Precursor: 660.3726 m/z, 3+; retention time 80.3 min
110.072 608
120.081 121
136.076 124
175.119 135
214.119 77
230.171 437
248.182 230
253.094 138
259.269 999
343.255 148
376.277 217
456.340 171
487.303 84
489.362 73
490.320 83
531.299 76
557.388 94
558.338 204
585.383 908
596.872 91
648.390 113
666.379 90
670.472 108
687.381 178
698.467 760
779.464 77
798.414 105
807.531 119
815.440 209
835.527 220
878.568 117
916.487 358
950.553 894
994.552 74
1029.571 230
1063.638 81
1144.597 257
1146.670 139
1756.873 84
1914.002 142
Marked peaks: 175.119 (y1 +R); 487.303 (y4 +LAQ); 558.338 (y5 +A); 687.381 (y6 +E); 815.440 (y7 +Q); 916.487 (y8 +T); 1029.571 (y9 +L); 1144.597 (y10 +D); 343.255 (b1 +(tmt)-L); 456.340 (b2 +L); 585.383 (b3 +E); 698.467 (b4 +L); 835.527 (b5 +H); 950.553 (b6 +D); 1063.638 (b7 +L); 798.414 (y7-NH3); 1146.670 (b8-H2O); 557.388 (a3); 670.472 (a4); 807.531 (a5); 253.094 (int HD); 110.072 (imm H); 230.171 (tag ion)
Peptide call: (tmt)-LLELHDLTQEALAQR
Chance of being right: 0.99
Calculated mass: 1978.1050 Da; Precursor error: -4.6 ppm; Share of listed intensity explained: 70%; Protein: Nucleoid occlusion protein (noc, P37524); Protein positions: 139-153; Organism: Bacillus subtilis; Observed mass: 1978.096 Da; Stretches of unproven order: L12-Q14

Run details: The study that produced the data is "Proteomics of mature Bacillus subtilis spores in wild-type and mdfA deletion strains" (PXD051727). The sample material stems from Bacillus subtilis PY79. Recorded for this sample: strain: PY79; material: mature spores; extract: high pH reversed-phase peptide fraction; fraction: 5. The digest was prepared with trypsin. Acquisition instrument: Orbitrap Fusion.